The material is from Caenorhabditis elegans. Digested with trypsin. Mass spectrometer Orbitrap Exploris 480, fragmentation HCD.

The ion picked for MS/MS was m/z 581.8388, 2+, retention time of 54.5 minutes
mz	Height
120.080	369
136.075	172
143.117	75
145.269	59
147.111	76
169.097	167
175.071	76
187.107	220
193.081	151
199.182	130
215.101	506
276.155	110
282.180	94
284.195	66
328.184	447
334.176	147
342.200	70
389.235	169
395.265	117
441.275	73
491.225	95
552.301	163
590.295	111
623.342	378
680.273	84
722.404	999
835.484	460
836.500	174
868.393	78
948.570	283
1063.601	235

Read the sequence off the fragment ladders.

Precursor record: m/z 581.8388 | charge 2+ | neutral mass 1161.663 Da.

The y series is read from the C-terminus and starts from water plus a proton (19.018):
y1 147.111: +128.093 = K
y2 276.155: +129.044 = E
y3 389.235: +113.080 = L/I
y4 552.301: +163.066 = Y
y5 623.342: +71.041 = A
y6 722.404: +99.062 = V
y7 835.484: +113.080 = L/I
y8 948.570: +113.086 = L/I
y9 1063.601: +115.031 = D
Step from the final y ion to the whole peptide (MH+): 99.07 = V

b series, N-terminal residue first, counted from a proton (1.007):
b2 215.101: +214.094 = tentatively D + V, order unknown
b3 328.184: +113.083 = L/I
b4 441.275: +113.091 = L/I

The matched peptide is VDLIVAYLEK, calculated mass 1161.665 Da. The mass differences alone cannot distinguish L from I.

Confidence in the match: high, 99%
Fragment annotation:
722.404 → y6
215.101 → b2
835.484 → y7
328.184 → b3
623.342 → y5
948.570 → y8
1063.601 → y9
187.107 → a2
136.075 → immonium Y
389.235 → y3
552.301 → y4
334.176 → int(VAY)
276.155 → y2
147.111 → y1
441.275 → b4
342.200 → int(DLI)
284.195 → int(IVA)